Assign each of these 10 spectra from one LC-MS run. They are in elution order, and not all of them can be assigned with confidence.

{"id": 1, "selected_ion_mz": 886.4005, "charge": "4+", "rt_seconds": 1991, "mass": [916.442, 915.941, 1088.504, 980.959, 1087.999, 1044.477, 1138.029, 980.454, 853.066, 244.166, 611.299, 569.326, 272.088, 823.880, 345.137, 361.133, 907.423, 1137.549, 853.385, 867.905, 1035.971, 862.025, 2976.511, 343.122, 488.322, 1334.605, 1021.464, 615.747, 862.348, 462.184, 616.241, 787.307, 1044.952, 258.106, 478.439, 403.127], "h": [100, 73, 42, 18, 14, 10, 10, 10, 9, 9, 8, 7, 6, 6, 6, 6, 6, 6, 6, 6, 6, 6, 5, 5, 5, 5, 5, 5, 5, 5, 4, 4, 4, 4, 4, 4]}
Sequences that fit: {"SDSATGGESSGQTTVSQEPSGC(pam)SN(deam)QRPTEDLTVR isolated at M+2": "speculative, 30%", "SDSATGGESSGQTTVSQEPSGC(pam)SNQRPTEDLTVR isolated at M+3": "speculative, 20%", "SDSATGGESSGQTTVSQEPSGC(pam)SNQ(deam)RPTEDLTVR isolated at M+2": "speculative, 10%"}
Observed mass: 3541.573 Da (M+2 peak)
Annotated peaks for the first candidate: b3-H2O at 272.088, b4-H2O at 343.122, b4 at 361.133, b5 at 462.184, y4 at 488.322, y16^3 at 611.299, y15^2 at 867.905, y16-H2O^2 at 907.423, y16^2 at 916.442, y17^2 at 980.959, y18-H2O^2 at 1035.971, y19^2 at 1088.504, y20^2 at 1138.029

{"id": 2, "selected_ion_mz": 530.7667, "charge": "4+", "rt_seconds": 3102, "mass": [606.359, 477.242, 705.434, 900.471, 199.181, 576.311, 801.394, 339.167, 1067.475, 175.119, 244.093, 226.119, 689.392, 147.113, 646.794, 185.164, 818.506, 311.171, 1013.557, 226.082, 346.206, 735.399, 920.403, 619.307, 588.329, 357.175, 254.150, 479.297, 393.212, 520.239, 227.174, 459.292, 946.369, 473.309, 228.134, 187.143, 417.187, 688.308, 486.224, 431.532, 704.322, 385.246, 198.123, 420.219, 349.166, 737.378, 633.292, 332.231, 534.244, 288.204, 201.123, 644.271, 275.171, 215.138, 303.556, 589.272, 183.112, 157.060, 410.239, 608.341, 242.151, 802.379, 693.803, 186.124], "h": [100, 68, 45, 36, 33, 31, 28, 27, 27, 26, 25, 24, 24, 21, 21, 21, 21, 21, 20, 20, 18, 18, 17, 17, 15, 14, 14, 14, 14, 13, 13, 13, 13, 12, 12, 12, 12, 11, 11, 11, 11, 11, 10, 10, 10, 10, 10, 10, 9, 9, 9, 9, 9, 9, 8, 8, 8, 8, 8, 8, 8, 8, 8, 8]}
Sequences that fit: {"IIGTLQNSPQFSEAFHC(pam)R isolated at M+1": "firm, 98%"}
Modified residues: propionamide on C17
Share of listed intensity explained: 20%
Observed mass: 2119.038 Da (M+1 peak)
Annotated peaks: y1 at 175.119, a2 at 199.181, b2 at 227.174, y2 at 349.166, b4 at 385.246, y6^2 at 417.187, y10^3 at 431.532, y3 at 486.224, y8^2 at 534.244, y9-H2O^2 at 589.272, y4 at 633.292, y10^2 at 646.794, y5 at 704.322, y7 at 920.403, y8 at 1067.475

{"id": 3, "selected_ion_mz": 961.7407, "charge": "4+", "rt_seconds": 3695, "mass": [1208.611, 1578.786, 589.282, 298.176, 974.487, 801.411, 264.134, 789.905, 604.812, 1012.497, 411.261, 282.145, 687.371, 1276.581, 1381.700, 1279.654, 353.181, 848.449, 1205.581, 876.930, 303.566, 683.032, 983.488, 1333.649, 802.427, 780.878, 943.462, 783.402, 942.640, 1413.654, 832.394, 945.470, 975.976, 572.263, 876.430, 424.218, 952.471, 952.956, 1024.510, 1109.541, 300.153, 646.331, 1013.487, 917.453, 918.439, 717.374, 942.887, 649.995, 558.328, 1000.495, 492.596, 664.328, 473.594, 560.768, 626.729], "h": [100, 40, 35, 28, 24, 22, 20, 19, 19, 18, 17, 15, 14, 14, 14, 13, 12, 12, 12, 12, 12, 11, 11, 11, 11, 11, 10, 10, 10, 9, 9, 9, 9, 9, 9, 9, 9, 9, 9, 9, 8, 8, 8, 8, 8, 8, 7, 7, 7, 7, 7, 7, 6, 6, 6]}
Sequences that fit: {"SPIIFENPTYSSKDTAITVAQPTTAPVTESATVYNK isolated at M+2": "good, 90%"}
Modified residues: none
Share of listed intensity explained: 55%
Observed mass: 3842.934 Da (M+2 peak)
Annotated peaks: PTT-H2O internal at 282.145, b3 at 298.176, PTT internal at 300.153, b4 at 411.261, y3 at 424.218, b5 at 558.328, y11^2 at 604.812, PTYSSK internal at 664.328, b6 at 687.371, b7-H2O at 783.402, y15^2 at 789.905, b7 at 801.411, b15-NH3^2 at 832.394, b16^2 at 876.430, b16^2 M+1 at 876.930, b18-H2O^2 at 974.487, b18^2 at 983.488, y9 at 1012.497, b19-NH3^2 at 1024.510, y11 at 1208.611, y12 at 1279.654, y15 at 1578.786

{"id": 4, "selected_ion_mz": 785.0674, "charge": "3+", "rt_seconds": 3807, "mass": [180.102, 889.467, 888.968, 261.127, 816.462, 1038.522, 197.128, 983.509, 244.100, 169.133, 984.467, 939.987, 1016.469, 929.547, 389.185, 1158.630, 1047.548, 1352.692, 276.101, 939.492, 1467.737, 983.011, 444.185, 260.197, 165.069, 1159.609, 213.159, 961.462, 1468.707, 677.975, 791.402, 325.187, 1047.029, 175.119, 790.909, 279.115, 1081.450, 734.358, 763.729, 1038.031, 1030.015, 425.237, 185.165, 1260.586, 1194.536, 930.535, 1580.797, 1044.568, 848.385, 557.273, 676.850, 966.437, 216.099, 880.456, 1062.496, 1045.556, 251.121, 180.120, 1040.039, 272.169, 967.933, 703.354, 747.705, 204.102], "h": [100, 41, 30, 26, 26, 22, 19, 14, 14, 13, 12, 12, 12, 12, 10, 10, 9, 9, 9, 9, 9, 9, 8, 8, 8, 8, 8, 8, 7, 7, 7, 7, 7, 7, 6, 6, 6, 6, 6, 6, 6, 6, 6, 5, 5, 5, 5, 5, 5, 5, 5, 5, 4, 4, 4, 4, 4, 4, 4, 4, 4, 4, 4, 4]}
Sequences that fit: {"LM(ox)QSTPVIDGHNDLPW(diox)QLLK": "good, 85%"}
Modified residues: oxidation on M2 and dioxidation on W16
Share of listed intensity explained: 53%
Observed mass: 2352.180 Da
Annotated peaks: b2-CH4SO at 197.128, y2 at 260.197, b2 at 261.127, b3-CH4SO at 325.187, b3 at 389.185, PVID internal at 425.237, PW(diox)Q internal at 444.185, LPW(diox)Q internal at 557.273, y11^2 at 676.850, y12^2 at 734.358, parent-CH4SO^3 at 763.729, y13^2 at 790.909, y6 at 816.462, y15-NH3^2 at 880.456, y15^2 at 888.968, y15^2 M+1 at 889.467, y7 at 929.547, y16^2 at 939.492, y16^2 M+1 at 939.987, y17^2 at 983.011, y17^2 M+1 at 983.509, b9-NH3 at 984.467, y18-H2O^2 at 1038.031, y18-NH3^2 at 1038.522, y8 at 1044.568, y18^2 at 1047.029, y9 at 1158.630, y11 at 1352.692, y12 at 1467.737, y13 at 1580.797

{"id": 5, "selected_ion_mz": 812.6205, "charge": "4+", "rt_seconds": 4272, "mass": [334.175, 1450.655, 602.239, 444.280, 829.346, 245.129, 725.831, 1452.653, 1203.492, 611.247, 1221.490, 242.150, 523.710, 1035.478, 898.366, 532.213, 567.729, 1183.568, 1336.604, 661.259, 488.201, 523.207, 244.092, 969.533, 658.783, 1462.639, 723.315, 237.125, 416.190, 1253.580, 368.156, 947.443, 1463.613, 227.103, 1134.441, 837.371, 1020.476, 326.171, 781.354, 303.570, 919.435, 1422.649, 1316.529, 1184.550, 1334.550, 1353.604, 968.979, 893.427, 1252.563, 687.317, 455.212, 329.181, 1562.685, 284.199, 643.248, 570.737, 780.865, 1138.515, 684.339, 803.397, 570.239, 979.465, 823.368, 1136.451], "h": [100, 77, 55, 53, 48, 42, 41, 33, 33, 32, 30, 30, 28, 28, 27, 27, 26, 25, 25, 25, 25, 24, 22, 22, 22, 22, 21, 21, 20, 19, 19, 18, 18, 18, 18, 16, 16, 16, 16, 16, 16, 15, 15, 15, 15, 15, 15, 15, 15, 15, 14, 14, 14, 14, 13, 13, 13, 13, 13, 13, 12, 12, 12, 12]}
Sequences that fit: {"DSFHSSPASM(ox)ASLQPTSSDIYRDPFGNPFA isolated at M+2": "good, 85%"}
Modified residues: oxidation on M10
Share of listed intensity explained: 53%
Observed mass: 3246.453 Da (M+2 peak)
Annotated peaks: y2 at 237.125, LQ internal at 242.150, PF internal at 245.129, SLQ internal at 329.181, y3 at 334.175, PFGN internal at 416.190, PTSSD internal at 488.201, b10-H2O^2 at 523.207, b10-H2O^2 M+1 at 523.710, b10^2 at 532.213, b11^2 at 567.729, b12-H2O^2 at 602.239, b12^2 at 611.247, b6-H2O at 643.248, b13-H2O^2 at 658.783, b6 at 661.259, b14-NH3^2 at 723.315, b8 at 829.346, b9-H2O at 898.366, y17-H2O^2 at 947.443, y9 at 1020.476, b11 at 1134.441, y10 at 1183.568, b12-H2O at 1203.492, b12 at 1221.490, b13 at 1334.550, y25^2 at 1336.604, b14 at 1462.639

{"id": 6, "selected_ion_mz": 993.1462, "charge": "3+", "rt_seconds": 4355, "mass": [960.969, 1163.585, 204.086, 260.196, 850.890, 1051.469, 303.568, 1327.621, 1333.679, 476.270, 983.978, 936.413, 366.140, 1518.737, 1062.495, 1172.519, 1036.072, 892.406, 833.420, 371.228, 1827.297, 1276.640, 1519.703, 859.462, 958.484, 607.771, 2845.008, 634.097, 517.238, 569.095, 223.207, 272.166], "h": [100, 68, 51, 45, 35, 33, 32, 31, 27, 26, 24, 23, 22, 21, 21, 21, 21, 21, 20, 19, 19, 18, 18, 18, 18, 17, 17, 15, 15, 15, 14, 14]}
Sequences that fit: {"KSIPDM(ox)YAEYLMANGLTTQEEVSEIK isolated at M+1": "good, 90%"}
Modified residues: oxidation on M6
Share of listed intensity explained: 44%
Observed mass: 2976.417 Da (M+1 peak)
Annotated peaks: y2 at 260.196, y3-H2O at 371.228, y4 at 476.270, b9-H2O^2 at 517.238, b10^2 at 607.771, y7 at 833.420, b15^2 at 850.890, b9 at 1051.469, y10 at 1163.585, y11 at 1276.640, b11 at 1327.621, y12 at 1333.679, y14 at 1518.737

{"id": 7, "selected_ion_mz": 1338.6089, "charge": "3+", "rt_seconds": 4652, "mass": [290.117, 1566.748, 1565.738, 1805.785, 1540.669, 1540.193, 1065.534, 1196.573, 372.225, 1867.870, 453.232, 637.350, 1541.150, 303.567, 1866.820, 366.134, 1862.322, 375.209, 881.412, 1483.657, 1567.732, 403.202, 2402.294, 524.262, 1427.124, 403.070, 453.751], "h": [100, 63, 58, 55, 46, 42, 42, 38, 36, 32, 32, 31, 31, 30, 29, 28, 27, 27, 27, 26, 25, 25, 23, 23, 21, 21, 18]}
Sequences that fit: {"M(ox)AAISESNINLC(pam)GSHC(pam)GVSIGEDGPSQMALEDLAMFR isolated at M+2": "speculative, 30%", "M(ox)AAISESNIN(deam)LC(pam)GSHC(pam)GVSIGEDGPSQMALEDLAMFR isolated at M+1": "speculative, 30%", "M(ox)AAISESN(deam)INLC(pam)GSHC(pam)GVSIGEDGPSQMALEDLAMFR isolated at M+1": "speculative, 20%", "M(ox)AAISESNINLC(pam)GSHC(pam)GVSIGEDGPSQ(deam)MALEDLAMFR isolated at M+1": "speculative, 10%"}
Observed mass: 4012.805 Da (M+2 peak)
Annotated peaks for the first candidate: b3 at 290.117, b4 at 403.202, y3 at 453.232, y4 at 524.262, y5 at 637.350, y7 at 881.412, y9 at 1065.534, y10 at 1196.573, y28^2 at 1540.193, y14 at 1565.738, y14 M+1 at 1566.748, y17 at 1866.820

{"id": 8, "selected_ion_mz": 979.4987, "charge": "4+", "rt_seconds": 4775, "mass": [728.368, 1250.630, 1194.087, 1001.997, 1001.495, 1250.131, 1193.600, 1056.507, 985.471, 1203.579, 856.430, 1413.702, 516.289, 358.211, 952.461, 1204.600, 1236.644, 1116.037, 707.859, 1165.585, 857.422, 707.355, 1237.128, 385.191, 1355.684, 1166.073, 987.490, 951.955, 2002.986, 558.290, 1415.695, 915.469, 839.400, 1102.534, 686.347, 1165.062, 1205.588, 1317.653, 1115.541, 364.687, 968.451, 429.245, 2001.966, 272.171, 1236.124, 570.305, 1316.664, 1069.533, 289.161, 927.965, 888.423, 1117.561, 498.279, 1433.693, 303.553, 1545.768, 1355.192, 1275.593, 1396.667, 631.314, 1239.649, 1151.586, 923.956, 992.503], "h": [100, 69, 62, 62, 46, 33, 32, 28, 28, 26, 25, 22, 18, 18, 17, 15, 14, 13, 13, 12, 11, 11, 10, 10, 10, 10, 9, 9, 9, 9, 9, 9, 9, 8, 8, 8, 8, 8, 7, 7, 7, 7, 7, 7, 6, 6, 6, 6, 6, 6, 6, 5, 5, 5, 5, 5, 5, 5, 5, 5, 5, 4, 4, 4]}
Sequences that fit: {"AFITHGGTNGIYEAIYHGVPMVGLPLFAEQPDNINR isolated at M+3": "firm, 99%"}
Modified residues: none
Share of listed intensity explained: 74%
Observed mass: 3913.966 Da (M+3 peak)
Annotated peaks: y2 at 289.161, PLF internal at 358.211, y6^2 at 364.687, GVPM internal at 385.191, y4-H2O at 498.279, y4 at 516.289, PLFAE internal at 558.290, b5 at 570.305, y5 at 631.314, PLFAEQ internal at 686.347, y12^2 at 707.355, y12^2 M+1 at 707.859, y6 at 728.368, y7-NH3 at 839.400, y7 at 856.430, b18^2 at 951.955, b18^2 M+1 at 952.461, y8-NH3 at 968.451, y8 at 985.471, b19-H2O^2 at 992.503, b19^2 at 1001.495, b19^2 M+1 at 1001.997, y9 at 1056.507, b11 at 1069.533, b21^2 at 1115.541, b21^2 M+1 at 1116.037, b22^2 at 1165.062, b23^2 at 1193.600, y10 at 1203.579, b24^2 at 1250.131, b24^2 M+1 at 1250.630, y11 at 1316.664, b26^2 at 1355.192, b26^2 M+1 at 1355.684, y12-NH3 at 1396.667, y12 at 1413.702, b15 at 1545.768, b19 at 2001.966, b19 M+1 at 2002.986

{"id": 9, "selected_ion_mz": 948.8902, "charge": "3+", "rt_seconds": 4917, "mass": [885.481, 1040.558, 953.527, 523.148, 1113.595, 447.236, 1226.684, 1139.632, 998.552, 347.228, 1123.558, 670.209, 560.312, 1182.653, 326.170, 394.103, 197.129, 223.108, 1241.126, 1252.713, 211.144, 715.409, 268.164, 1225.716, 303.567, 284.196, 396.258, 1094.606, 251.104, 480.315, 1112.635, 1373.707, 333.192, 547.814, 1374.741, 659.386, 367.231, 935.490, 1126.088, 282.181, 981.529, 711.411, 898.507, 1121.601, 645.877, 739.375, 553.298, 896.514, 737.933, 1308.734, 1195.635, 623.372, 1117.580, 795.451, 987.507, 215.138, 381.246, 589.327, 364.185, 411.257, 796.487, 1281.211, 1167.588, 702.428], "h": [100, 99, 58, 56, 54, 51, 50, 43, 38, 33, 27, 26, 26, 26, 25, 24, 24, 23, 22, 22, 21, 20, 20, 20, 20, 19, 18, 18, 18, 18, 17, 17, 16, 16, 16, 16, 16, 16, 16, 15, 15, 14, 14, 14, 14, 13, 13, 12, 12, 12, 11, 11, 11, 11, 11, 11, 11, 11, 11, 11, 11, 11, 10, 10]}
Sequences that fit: {"VAIPVPGLKPEYLTLLVSGTTAYISLK isolated at M+1": "good, 90%"}
Modified residues: none
Share of listed intensity explained: 32%
Observed mass: 2843.649 Da (M+1 peak)
Annotated peaks: PGL internal at 268.164, AIP internal at 282.181, b3 at 284.196, y3 at 347.228, YIS internal at 364.185, VPGL internal at 367.231, b4 at 381.246, PGLK internal at 396.258, b5 at 480.315, y5 at 623.372, y7 at 795.451, b15^2 at 796.487, y8 at 896.514, y9 at 953.527, y10 at 1040.558, y11-H2O at 1121.601, y11 at 1139.632, y22^2 at 1182.653, y12 at 1252.713

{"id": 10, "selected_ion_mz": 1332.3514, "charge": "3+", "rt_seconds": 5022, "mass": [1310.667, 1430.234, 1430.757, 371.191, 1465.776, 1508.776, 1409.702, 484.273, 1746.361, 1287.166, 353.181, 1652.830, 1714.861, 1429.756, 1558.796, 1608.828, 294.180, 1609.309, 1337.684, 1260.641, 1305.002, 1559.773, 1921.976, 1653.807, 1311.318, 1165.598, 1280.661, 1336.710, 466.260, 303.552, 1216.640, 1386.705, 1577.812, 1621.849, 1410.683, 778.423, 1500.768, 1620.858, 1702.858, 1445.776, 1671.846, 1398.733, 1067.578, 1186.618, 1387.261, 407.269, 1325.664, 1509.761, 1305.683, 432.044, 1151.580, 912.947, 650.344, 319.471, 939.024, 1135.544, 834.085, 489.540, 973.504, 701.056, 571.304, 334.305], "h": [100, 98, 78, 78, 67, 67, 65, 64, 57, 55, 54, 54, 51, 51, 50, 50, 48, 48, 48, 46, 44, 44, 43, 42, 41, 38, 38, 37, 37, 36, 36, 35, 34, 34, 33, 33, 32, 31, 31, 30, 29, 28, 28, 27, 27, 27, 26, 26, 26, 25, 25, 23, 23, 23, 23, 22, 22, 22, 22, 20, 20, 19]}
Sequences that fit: {"TLSSISTSTDAASVVHSTDLVVEAIVENLQM(ox)KNELFK isolated at M+2": "good, 90%"}
Modified residues: oxidation on M31
Share of listed intensity explained: 34%
Observed mass: 3994.032 Da (M+2 peak)
Annotated peaks: y2 at 294.180, b4-H2O at 371.191, y3 at 407.269, b5-H2O at 484.273, b6-H2O at 571.304, y5 at 650.344, b12 at 1135.544, b24^2 at 1186.618, y10 at 1280.661, y22^2 at 1287.166, parent-H2O^3 at 1325.664, y23^2 at 1336.710, y11 at 1409.702, y25^2 at 1429.756, y27^2 at 1500.768, y12 at 1508.776, y29^2 at 1608.828, y13 at 1621.849, y31^2 at 1702.858, y32^2 at 1746.361

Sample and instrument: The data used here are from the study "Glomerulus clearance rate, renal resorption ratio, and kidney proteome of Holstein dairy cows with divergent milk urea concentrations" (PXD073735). Sample from Bos taurus. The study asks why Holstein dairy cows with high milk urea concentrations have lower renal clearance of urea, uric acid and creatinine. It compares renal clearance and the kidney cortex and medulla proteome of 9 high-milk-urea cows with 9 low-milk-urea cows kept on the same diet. Peptides were produced with trypsin as the protease. Recorded on Q Exactive HF.